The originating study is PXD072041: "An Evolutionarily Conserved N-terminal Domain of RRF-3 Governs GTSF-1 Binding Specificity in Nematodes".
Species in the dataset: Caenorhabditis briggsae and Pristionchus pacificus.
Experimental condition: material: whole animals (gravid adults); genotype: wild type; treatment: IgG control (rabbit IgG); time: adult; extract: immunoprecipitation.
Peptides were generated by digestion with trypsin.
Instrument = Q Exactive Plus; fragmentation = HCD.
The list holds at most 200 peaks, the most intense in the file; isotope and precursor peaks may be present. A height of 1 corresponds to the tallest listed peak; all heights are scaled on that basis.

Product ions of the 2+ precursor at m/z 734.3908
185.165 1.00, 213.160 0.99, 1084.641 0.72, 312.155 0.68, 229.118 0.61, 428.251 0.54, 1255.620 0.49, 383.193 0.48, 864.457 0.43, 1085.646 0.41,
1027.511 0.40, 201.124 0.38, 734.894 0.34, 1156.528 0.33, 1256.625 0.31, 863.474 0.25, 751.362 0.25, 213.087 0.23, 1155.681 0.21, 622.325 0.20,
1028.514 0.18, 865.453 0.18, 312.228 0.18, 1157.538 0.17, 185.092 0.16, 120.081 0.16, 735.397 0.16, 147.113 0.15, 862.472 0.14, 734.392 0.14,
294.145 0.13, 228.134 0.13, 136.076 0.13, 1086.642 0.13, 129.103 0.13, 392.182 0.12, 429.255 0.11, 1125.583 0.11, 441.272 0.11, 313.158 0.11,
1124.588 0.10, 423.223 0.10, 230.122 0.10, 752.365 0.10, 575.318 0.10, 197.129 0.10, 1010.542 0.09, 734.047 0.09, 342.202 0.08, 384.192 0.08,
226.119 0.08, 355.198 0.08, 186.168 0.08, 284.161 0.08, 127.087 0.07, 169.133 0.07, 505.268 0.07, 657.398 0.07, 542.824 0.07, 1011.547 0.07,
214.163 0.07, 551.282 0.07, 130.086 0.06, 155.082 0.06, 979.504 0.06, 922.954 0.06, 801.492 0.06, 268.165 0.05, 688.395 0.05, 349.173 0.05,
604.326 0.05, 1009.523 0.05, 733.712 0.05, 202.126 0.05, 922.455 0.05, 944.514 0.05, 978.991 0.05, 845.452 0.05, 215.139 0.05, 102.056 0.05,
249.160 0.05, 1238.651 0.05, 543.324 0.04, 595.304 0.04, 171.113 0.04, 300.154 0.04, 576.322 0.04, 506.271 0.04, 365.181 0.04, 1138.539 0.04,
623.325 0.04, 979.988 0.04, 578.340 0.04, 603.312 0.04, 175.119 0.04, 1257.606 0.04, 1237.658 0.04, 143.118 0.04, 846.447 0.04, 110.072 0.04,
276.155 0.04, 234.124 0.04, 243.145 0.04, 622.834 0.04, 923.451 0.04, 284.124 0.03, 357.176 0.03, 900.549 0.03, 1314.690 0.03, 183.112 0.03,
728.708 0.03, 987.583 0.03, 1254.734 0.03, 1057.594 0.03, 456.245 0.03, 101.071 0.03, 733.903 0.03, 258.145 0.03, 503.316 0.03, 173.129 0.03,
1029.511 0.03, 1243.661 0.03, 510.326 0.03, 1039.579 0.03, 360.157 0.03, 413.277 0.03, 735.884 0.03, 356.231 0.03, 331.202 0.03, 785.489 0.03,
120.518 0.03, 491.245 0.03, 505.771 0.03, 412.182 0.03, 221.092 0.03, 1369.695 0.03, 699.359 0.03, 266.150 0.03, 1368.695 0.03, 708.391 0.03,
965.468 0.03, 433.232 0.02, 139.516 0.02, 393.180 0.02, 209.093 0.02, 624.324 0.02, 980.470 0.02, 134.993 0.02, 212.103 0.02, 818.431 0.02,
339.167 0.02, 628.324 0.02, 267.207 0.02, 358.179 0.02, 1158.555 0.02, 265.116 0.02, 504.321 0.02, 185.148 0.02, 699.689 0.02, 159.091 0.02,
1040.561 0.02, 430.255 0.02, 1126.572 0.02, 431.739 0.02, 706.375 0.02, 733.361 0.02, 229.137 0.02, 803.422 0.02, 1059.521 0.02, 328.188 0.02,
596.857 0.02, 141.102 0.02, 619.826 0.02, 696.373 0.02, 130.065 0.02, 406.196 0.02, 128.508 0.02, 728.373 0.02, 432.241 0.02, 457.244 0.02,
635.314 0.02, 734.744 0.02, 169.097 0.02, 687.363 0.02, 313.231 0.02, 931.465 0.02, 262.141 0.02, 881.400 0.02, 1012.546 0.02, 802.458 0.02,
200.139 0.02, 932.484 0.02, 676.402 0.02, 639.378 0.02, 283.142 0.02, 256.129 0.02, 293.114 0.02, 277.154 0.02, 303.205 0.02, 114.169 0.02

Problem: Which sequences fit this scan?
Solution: VIVEYIEAQFEK (firm)

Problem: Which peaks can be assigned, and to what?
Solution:
185.165  a2
213.160  b2
1255.620  y10
1027.511  y8
1256.625  y10 isotope
751.362  y6
622.325  y5
1028.514  y8 isotope
312.228  b3
120.081  immonium F
147.113  y1
734.392  precursor 2+
136.076  immonium Y
129.103  y1-H2O
392.182  internal VEY
441.272  b4
423.223  y3
752.365  y6 isotope
342.202  internal IVE
186.168  a2 isotope
505.268  internal IVEY
214.163  b2 isotope
551.282  y4
130.086  y1-NH3
102.056  immonium E
506.271  internal IVEY isotope
1138.539  y9-H2O
623.325  y5 isotope
276.155  y2
101.071  immonium Q
258.145  y2-H2O
1029.511  y8 2nd isotope
413.277  a4
1369.695  y11 isotope
1368.695  y11
624.324  y5 2nd isotope
406.196  y3-NH3
313.231  b3 isotope